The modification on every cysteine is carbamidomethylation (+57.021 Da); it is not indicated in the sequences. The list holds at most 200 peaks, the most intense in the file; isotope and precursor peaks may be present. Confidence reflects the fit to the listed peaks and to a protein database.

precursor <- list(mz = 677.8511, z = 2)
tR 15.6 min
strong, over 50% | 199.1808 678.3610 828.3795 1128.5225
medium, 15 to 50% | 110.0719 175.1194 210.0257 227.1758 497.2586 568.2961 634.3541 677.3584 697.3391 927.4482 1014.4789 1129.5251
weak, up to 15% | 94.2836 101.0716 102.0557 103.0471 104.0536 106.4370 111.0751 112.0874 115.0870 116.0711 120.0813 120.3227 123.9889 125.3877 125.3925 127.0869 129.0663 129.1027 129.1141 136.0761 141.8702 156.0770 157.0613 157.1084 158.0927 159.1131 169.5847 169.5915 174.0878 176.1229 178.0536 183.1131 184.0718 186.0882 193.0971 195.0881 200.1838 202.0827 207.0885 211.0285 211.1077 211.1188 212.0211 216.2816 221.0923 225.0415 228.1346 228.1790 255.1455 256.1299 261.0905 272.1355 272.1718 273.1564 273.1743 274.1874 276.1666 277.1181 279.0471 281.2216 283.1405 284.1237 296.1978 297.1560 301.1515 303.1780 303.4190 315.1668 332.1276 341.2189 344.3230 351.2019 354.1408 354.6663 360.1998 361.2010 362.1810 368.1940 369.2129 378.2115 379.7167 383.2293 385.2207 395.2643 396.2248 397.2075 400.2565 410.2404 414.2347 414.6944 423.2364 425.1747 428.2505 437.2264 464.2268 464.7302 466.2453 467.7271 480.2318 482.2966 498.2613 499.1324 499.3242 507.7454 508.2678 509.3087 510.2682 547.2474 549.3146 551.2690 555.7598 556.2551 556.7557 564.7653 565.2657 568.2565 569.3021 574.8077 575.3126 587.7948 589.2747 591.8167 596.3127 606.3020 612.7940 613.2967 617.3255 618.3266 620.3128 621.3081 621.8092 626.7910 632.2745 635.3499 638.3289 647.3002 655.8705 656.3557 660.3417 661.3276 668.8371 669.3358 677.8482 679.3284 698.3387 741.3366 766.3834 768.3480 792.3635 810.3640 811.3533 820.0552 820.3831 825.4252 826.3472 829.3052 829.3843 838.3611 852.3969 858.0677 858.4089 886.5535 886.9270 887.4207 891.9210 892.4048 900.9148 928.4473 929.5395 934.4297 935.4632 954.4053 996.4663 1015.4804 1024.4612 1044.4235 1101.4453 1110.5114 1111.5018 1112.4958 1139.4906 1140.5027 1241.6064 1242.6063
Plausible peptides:
1. IINSVMEAHGQR (high)
Mods: none
Chemical formula: C56H95N19O18S
Mass error: +3.9 ppm
Matched intensity: 59%
Bond coverage: 11 of 11
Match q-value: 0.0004
From protein: AMP-dependent synthetase and ligase (Modular protein) (NITINOP_2396, A0A0S4KVV5)
Residues: 547-558
Species: Candidatus Nitrospira
Marked peaks: immonium Q 101.0716; immonium E 102.0557; immonium M 104.0536; immonium H 110.0719; immonium H 13C 111.0751; immonium R-NH3 112.0874; immonium R 129.1141; y1-H2O+ 157.1084; y1-NH3+ 158.0927; internal-NS-CO 174.0878; y1+ 175.1194; y1+ 13C 176.1229; internal-NS-H2O 184.0718; internal-GQ 186.0882; internal-HG 195.0881; a2+ 199.1808; a2+ 13C 200.1838; internal-NS 202.0827; b2+ 227.1758; internal-IN 228.1346; b2+ 13C 228.1790; internal-ME 261.0905; internal-NSV-H2O 283.1405; internal-INS-H2O 297.1560; internal-NSV 301.1515; y2+ 303.1780; internal-INS 315.1668; internal-MEA 332.1276; b3+ 341.2189; y3+ 360.1998; y3+ 13C 361.2010; a4+ 400.2565; b4-H2O+ 410.2404; internal-INSV 414.2347; y7++ 414.6944; b4+ 428.2505; y8++ 464.2268; y8++ 13C 464.7302; y4-NH3+ 480.2318; y4+ 497.2586; y4+ 13C 498.2613; y9++ 507.7454; b5-H2O+ 509.3087; y5-NH3+ 551.2690; y10-H2O++ 555.7598; y10-NH3++ 556.2551; y10-NH3++ 13C 556.7557; y10++ 564.7653; y10++ 13C 565.2657; y5+ 568.2961; y5+ 13C 569.3021; y11-NH3++ 612.7940; y11-NH3++ 13C 613.2967; y11++ 621.3081; y11++ 13C 621.8092; prec++ 677.8482; y6+ 697.3391; y6+ 13C 698.3387; y7-H2O+ 810.3640; y7-NH3+ 811.3533; y7+ 828.3795; y7+ 13C 829.3843; y8+ 927.4482; y8+ 13C 928.4473; y9-H2O+ 996.4663; y9+ 1014.4789; y9+ 13C 1015.4804; y10-H2O+ 1110.5114; y10-NH3+ 1111.5018; y10-NH3+ 13C 1112.4958; y10+ 1128.5225; y10+ 13C 1129.5251; y11+ 1241.6064; y11+ 13C 1242.6063

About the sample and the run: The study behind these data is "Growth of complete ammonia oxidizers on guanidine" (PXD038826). Taxon: Candidatus Nitrospira inopinata. Digestion of the proteins employed trypsin. Setup: Q Exactive HF, HCD.